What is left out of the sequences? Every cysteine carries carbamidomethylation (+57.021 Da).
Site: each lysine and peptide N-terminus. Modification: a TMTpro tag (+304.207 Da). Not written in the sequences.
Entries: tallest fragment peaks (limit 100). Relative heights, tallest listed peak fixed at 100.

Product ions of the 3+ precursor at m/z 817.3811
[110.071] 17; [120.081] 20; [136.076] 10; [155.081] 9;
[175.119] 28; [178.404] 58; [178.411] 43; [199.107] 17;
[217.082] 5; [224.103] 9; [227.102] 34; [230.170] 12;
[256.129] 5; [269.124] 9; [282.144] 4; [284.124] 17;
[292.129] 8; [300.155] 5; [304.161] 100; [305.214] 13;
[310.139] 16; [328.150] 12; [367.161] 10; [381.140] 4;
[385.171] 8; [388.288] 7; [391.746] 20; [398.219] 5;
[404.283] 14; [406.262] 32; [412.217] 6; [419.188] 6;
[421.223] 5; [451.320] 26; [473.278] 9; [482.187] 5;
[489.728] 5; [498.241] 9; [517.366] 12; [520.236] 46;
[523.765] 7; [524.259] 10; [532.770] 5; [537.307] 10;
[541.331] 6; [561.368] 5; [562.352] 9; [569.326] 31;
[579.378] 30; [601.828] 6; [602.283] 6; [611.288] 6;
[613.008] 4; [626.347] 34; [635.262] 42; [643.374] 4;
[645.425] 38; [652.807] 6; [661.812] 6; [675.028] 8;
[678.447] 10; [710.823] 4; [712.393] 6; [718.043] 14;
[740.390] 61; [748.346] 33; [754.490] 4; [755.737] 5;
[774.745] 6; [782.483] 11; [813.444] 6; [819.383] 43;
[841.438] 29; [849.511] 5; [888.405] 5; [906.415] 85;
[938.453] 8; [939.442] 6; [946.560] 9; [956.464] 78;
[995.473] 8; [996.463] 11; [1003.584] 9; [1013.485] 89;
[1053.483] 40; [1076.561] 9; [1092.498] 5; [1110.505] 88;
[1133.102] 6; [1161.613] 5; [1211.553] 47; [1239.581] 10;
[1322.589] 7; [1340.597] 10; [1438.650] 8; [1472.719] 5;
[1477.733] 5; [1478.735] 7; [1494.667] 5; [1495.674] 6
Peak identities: {"y1": 175.12, "y2": 304.16, "y3": 419.19, "y4": 520.24, "y5": 635.26, "y6": 748.35, "y7": 819.38, "y8": 906.42, "y9": 1053.48, "y10": 1110.51, "y11": 1211.55, "y12": 1340.60, "y14": 1494.67, "b1": 406.26, "b2": 569.33, "b3": 626.35, "b4": 740.39, "b5": 841.44, "b6": 956.46, "b7": 1013.49, "b9": 1239.58, "y8-H2O": 888.41, "y10-H2O": 1092.50, "y12-H2O": 1322.59, "b6-H2O": 938.45, "b6-NH3": 939.44, "b7-H2O": 995.47, "b7-NH3": 996.46, "a2": 541.33, "a4": 712.39, "a5": 813.44, "GP internal": 155.08, "PE-CO internal": 199.11, "TD internal": 217.08, "PE internal": 227.10, "GPE internal": 284.12, "GFS internal": 292.13, "AID internal": 300.16, "PET-H2O internal": 310.14, "PET internal": 328.15, "GPET internal": 385.17, "imm. F": 120.08, "imm. Y": 136.08, "tag ion": 305.21, "y14 M+1": 1495.67}
ID: TYGNTDGPETGFSAIDTDER
Certainty: 99%
Modified residues: only the fixed ones
Molecular formula: C97[13C]7H157N25[15N]2O41
Theoretical neutral mass: 2449.1206 Da
Precursor mass error: +0.4 ppm
Matched intensity: 67%
Bond coverage: 19 of 19
From protein: Cyclin-dependent kinase 12 (CDK12, Q9NYV4)
Taxon: Homo sapiens
Residues whose order the peaks leave open: none

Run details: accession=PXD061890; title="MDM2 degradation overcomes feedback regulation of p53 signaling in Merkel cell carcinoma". The sample originates from Homo sapiens. The protease used was trypsin. Acquisition details: instrument Orbitrap Fusion Lumos, fragmentation HCD.